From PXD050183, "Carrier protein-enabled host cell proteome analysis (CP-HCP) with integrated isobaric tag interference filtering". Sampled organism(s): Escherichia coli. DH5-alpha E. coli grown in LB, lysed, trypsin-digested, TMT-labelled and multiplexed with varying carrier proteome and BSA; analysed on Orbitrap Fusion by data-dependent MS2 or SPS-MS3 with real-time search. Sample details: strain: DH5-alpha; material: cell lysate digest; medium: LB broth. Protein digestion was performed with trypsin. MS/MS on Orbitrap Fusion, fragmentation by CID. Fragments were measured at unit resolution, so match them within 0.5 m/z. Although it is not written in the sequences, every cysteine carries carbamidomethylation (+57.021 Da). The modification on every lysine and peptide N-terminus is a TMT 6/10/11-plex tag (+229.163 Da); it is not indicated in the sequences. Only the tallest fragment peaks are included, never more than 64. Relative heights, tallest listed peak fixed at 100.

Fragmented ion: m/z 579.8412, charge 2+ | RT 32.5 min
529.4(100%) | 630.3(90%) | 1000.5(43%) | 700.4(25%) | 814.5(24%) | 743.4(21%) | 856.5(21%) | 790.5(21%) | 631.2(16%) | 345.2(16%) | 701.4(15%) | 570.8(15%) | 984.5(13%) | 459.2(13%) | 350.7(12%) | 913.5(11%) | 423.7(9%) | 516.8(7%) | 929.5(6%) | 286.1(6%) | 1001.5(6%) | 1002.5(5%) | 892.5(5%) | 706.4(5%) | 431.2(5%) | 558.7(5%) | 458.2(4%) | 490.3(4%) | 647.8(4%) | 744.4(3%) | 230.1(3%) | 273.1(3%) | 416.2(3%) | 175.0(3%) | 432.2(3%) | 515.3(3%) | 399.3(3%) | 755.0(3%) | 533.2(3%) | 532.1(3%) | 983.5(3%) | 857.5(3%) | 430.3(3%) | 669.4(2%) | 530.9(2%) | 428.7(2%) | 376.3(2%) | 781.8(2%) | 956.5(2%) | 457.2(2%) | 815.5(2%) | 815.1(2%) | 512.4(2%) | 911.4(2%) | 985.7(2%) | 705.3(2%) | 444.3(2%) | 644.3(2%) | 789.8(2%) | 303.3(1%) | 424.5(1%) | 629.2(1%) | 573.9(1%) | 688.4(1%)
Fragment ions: y1 +R at 175.0; y4 +IGA at 416.2; y5 +I at 529.4; y7 +GD at 701.4; y8 +L at 814.5; b1 +D at 345.2; b2 +L at 458.2; b3 +G at 515.3; b4 +D at 630.3; b5 +I at 743.4; b6 +I at 856.5; b7 +G at 913.5; b8 +A at 984.5; y3-17 at 286.1; y4-17 at 399.3; a2 at 430.3; precursor-18^2+ at 570.8; b4 isotope at 631.2; b5 isotope at 744.4; b6 isotope at 857.5
Peptide matches:
#1 DLGDIIGAR (near certain)
PTMs: only the fixed ones
Precursor mass error: +6.1 ppm
Matched intensity: 62%
Bond coverage: 8 of 8
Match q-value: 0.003
Protein: Lysine--tRNA ligase, heat inducible (lysU, P0A8N6)
Protein positions: 117-125
Precursor neutral mass: 1157.668 Da
Residues whose order the peaks leave open: none